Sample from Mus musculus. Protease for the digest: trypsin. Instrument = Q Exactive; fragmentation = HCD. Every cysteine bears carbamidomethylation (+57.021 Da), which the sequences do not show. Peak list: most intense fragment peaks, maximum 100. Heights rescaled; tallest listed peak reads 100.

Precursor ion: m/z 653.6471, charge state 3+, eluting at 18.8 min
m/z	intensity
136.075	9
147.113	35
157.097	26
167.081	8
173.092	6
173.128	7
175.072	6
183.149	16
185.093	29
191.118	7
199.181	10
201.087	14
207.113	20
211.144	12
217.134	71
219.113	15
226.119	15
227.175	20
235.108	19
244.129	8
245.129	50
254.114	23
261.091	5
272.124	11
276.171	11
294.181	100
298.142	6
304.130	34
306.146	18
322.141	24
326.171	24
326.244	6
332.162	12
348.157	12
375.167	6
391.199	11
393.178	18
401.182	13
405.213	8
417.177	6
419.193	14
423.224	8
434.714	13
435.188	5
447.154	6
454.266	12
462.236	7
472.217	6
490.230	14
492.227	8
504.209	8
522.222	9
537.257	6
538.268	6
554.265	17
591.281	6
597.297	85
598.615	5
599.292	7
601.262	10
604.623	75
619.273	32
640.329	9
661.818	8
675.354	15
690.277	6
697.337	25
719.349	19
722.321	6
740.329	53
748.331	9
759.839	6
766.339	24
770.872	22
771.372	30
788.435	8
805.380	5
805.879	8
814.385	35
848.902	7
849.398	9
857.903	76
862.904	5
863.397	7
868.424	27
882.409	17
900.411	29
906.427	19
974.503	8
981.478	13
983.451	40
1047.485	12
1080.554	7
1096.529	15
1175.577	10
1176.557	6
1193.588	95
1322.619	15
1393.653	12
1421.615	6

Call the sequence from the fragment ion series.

Precursor at m/z 653.6471 and 3+, hence neutral mass 1957.919 Da.

Reading from the C-terminal end, the y series starts at water plus a proton (19.018):
y1 147.113: +128.095 = K
y2 294.181: +147.068 = F
y3 423.224: +129.043 = E
y4 554.265: +131.041 = M
y? 740.329: +186.064 = tentatively W, or A + D, or E + G, order unknown
y? 868.424: +128.095 = K
y? 983.451: +115.027 = D
y? 1096.529: +113.078 = L/I
y? 1193.588: +97.059 = P
y? 1322.619: +129.031 = E
From the last y ion to the intact peptide (MH+): 636.31 = a gap that this step does not resolve

From the N-terminus, the b series, with one proton (1.007) as its origin:
b2 245.129: +244.122 = tentatively F + P, or L/I + M, order unknown
b3 332.162: +87.033 = S
b4 419.193: +87.031 = S
b? 766.339: +347.146 = a gap that this step does not resolve
b? 863.397: +97.058 = P

The complement of y 1322.619 lies 218.12 from b 419.193: tentatively A + F, order unknown

Partial sequence: [244.122]SS[218.12]EPLDK[186.064]MEFK. Read L as L or I.

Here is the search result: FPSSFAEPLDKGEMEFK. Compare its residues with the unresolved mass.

- FP: calculated 244.121, observed 244.122
- FA: calculated 218.106, observed 218.12
- GE: calculated 186.064, observed 186.064
The peptide's calculated mass is 1957.913 Da.

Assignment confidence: 99%
Peaks accounted for: {"y1": 147.113, "y2": 294.181, "y3": 423.224, "y4": 554.265, "y6": 740.329, "y7": 868.424, "y7++": 434.714, "y8": 983.451, "y8++": 492.227, "y9": 1096.529, "y10": 1193.588, "y10++": 597.297, "y11": 1322.619, "y11++": 661.818, "y12++": 697.337, "y13++": 770.872, "y14++": 814.385, "y15++": 857.903, "y16++": 906.427, "y16+++": 604.623, "b2": 245.129, "b3": 332.162, "b4": 419.193, "b7": 766.339, "b8": 863.397, "y2-H2O": 276.171, "y3-H2O": 405.213, "y6-H2O": 722.321, "y10-H2O": 1175.577, "y10-NH3": 1176.557, "y14-H2O++": 805.380, "y14-NH3++": 805.879, "y15-H2O++": 848.902, "y15-NH3++": 849.398, "b4-H2O": 401.182, "b7-H2O": 748.331, "a2": 217.134, "a4": 391.199, "internal PS-CO": 157.097, "internal PS-H2O": 167.081, "internal AE-CO": 173.092, "internal SS": 175.072, "internal PL-CO": 183.149, "internal PS": 185.093, "internal FA-CO": 191.118, "internal AE": 201.087, "internal SF-CO": 207.113, "internal PL": 211.144, "internal FA": 219.113, "internal SF": 235.108, "internal DK": 244.129, "internal PSS-H2O": 254.114, "internal EM": 261.091, "internal PSS": 272.124, "internal AEP": 298.142, "internal SSF-H2O": 304.130, "internal SFA": 306.146, "internal SSF": 322.141, "internal PLD": 326.171, "internal FAE": 348.157, "internal SSFA": 393.178, "internal SFAE": 435.188, "internal GEME": 447.154, "internal PLDK": 454.266, "internal PSSFA": 490.230, "internal PSSFAE": 619.273, "internal PLDKGE": 640.329, "y13++ 13C": 771.372}